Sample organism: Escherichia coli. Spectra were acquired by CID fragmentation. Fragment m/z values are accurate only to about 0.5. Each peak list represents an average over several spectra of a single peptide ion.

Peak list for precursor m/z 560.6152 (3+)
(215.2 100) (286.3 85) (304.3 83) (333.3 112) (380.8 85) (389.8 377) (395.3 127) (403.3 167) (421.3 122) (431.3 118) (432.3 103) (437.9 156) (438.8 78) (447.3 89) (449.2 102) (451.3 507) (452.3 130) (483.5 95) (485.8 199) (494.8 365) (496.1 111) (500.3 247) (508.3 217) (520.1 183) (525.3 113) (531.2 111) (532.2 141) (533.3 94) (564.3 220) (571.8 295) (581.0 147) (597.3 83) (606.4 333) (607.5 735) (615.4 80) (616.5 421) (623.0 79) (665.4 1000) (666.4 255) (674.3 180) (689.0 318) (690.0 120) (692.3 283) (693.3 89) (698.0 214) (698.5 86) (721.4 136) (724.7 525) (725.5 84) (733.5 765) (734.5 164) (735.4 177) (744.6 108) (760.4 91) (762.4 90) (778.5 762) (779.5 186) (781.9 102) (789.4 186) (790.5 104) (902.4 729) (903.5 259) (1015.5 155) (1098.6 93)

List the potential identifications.
VDAYAGDPILTLM[+15.9949]ER, near certain, 99%

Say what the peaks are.
215.2 b2
304.3 y2
333.3 y5++
389.8 y6++
395.3 b8++
449.2 b4
451.3 y3
452.3 y3 13C
494.8 y8++
508.3 b10++
564.3 y4
581.0 y10++
606.4 b12-H2O++
607.5 y11-H2O++
615.4 b12++
616.5 y11++
665.4 y5
666.4 y5 13C
674.3 b7-H2O
689.0 b13++
692.3 b7
693.3 b7 13C
698.0 y12++
733.5 y13++
744.6 b14-H2O++
760.4 y6-H2O
778.5 y6
779.5 y6 13C
789.4 b8
790.5 b8 13C
902.4 b9
903.5 b9 13C
1015.5 b10
1098.6 b11-H2O